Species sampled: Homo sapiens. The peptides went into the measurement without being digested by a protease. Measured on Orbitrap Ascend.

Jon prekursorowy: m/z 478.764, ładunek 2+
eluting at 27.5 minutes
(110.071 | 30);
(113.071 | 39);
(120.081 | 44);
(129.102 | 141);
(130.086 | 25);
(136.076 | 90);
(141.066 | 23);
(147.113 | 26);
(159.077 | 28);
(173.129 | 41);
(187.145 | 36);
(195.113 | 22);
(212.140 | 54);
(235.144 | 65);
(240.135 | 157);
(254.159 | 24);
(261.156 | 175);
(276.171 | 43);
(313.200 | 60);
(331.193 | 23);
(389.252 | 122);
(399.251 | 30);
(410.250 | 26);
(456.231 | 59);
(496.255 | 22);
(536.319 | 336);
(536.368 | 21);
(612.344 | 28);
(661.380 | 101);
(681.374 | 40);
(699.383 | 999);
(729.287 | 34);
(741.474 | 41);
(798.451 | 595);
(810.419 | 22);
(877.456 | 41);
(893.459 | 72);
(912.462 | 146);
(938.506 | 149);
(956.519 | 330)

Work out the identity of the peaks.
ion	m/z
immonium F	120.081
y1-18	129.102
y1-17	130.086
immonium Y	136.076
b2-18	141.066
y1	147.113
b2	159.077
b3-18	240.135
y3	261.156
FK internal	276.171
y4	389.252
YFKG internal	496.255
y5	536.319
y6	699.383
y7	798.451
b8	810.419
p	956.519

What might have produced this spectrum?
GTVYFKGGK
Posterior probability: 99%

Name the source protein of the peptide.
Peptidyl-prolyl cis-trans isomerase FKBP5 (FKBP5, Q13451), residues 275 to 283.

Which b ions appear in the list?
b2 and b8.

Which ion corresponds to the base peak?
The signal at m/z 699.383 is annotated y6: the last 6 residues (YFKGGK), charge 1+.

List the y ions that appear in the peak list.
y1, y3, y4, y5, y6 and y7.